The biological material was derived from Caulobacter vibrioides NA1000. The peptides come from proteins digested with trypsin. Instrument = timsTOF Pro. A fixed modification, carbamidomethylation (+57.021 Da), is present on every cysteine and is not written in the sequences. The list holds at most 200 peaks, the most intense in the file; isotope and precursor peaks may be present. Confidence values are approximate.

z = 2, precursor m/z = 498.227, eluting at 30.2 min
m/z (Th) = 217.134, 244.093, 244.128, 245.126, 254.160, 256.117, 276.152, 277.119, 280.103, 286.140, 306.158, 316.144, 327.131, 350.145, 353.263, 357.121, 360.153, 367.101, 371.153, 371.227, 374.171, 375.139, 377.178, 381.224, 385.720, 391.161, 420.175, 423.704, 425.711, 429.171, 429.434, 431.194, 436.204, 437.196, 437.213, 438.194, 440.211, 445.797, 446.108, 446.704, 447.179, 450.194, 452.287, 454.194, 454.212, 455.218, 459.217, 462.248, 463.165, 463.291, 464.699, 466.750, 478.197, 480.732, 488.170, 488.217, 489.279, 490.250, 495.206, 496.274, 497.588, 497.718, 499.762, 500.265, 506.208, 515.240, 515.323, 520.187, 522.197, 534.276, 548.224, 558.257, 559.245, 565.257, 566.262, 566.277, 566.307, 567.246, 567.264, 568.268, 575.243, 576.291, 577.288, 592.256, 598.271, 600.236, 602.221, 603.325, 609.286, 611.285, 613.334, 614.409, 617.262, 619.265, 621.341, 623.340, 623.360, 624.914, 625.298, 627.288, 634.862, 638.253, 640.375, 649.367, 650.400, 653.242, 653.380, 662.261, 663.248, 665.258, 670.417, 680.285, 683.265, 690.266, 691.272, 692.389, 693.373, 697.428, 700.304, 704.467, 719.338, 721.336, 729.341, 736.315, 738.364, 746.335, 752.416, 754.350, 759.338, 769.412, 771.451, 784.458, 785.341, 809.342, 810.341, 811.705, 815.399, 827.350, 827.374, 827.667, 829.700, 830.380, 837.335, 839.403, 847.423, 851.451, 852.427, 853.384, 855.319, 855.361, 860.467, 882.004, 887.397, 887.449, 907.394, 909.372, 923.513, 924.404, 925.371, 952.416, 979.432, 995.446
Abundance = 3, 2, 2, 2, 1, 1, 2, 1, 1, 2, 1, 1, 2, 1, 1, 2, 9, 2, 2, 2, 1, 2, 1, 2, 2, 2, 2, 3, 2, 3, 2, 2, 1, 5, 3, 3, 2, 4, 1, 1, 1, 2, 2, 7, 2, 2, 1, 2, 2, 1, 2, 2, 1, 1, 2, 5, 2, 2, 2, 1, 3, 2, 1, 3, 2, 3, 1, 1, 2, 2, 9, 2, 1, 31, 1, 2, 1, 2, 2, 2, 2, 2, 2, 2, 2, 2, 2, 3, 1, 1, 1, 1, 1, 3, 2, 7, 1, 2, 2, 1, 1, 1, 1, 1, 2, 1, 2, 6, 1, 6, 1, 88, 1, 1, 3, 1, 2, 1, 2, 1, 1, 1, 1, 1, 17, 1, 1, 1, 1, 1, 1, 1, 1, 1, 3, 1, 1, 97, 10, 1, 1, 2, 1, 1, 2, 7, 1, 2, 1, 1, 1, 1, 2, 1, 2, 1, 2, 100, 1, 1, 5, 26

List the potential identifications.
APFDQMMR - 0.99

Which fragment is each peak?
  217.134 internal PF-CO
  244.093 internal DQ
  245.126 internal PF
  306.158 y2+
  360.153 internal PFD
  391.161 internal FDQ
  420.175 y3-NH3+
  431.194 b4+
  437.196 y3+
  454.194 y7-NH3++
  522.197 internal FDQM
  548.224 y4-NH3+
  559.245 b5+
  565.257 y4+
  566.262 y4+ isotope
  663.248 y5-NH3+
  680.285 y5+
  809.342 y6-H2O+
  827.350 y6+
  924.404 y7+
  995.446 prec+

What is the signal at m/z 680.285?
The ion y5+ accounts for m/z 680.285: the last 5 residues (DQMMR), charge 1+.

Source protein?
1-acyl-sn-glycerol-3-phosphate acyltransferase (CCNA_01977, A0A0H3C8N9), residues 71 to 78.